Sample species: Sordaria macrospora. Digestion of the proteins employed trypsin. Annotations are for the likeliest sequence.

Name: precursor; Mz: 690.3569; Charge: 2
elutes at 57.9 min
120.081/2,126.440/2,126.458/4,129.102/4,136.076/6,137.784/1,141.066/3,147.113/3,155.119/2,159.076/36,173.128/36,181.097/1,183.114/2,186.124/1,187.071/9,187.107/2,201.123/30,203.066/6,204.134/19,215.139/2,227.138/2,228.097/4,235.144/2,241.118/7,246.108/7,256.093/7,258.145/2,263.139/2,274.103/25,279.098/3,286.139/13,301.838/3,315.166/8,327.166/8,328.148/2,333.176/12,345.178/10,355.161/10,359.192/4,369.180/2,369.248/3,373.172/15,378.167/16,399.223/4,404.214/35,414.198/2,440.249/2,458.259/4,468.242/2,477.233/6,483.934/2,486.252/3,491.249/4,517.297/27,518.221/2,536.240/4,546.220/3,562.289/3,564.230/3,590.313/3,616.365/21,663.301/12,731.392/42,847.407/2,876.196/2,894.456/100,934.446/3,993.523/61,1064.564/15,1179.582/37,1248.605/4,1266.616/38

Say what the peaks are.
147.113 y1
204.134 y2
333.176 y3
404.214 y4
517.297 y5
616.365 y6
731.392 y7
894.456 y8
993.523 y9
1064.564 y10
1179.582 y11
1266.616 y12
201.123 b2
486.252 b5
129.102 y1-H2O
186.124 y2-H2O
187.107 y2-NH3
315.166 y3-H2O
1248.605 y12-H2O
183.114 b2-H2O
369.180 b4-H2O
468.242 b5-H2O
173.128 a2
458.259 a5
159.076 internal N(+0.98)A-CO
187.071 internal N(+0.98)A
203.066 internal SN(+0.98)
235.144 internal VY-CO
256.093 internal SN(+0.98)A-H2O
263.139 internal VY
274.103 internal SN(+0.98)A
279.098 internal YD
286.139 internal N(+0.98)AV
373.172 internal SN(+0.98)AV
378.167 internal VYD
399.223 internal DVIA
477.233 internal VYDV
491.249 internal YDVI
136.076 immonium Y

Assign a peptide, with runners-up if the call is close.
ISN(+0.98)AVYDVIAEGK (confident)